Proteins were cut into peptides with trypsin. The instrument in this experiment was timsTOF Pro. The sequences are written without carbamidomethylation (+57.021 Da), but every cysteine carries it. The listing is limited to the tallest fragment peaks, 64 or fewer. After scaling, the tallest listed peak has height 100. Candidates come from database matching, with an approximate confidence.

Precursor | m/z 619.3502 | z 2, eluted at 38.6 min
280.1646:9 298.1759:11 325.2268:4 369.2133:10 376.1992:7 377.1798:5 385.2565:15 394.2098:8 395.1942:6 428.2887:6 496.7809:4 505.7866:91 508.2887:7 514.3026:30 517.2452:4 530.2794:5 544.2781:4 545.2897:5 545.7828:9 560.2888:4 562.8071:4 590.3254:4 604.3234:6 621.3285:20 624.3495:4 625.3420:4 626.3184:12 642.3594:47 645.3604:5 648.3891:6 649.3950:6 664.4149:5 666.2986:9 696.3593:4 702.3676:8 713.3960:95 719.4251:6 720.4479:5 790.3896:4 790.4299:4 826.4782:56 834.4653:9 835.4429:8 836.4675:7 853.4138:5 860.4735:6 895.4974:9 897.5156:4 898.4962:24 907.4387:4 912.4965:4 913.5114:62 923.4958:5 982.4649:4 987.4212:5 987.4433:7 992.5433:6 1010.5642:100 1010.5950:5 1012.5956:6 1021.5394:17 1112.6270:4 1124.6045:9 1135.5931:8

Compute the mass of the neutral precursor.
Applying (m/z − 1.00728) × 2 yields 1236.686 Da.

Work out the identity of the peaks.
y9 1010.5642
y6 713.3960
y9 2+ 505.7866
y8 913.5114
y7 826.4782
y5 642.3594
y4 514.3026
y3 385.2565
int PSLAQE 626.3184
int PSL 298.1759
int PSLA 369.2133
int PSL-H2O 280.1646
y8-H2O 895.4974
y10 1124.6045
b4-H2O 394.2098
b4-NH3 395.1942
y9-H2O 2+ 496.7809
y10 2+ 562.8071
y5-H2O 624.3495

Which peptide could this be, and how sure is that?
INPSLAQEPLR
Confidence: high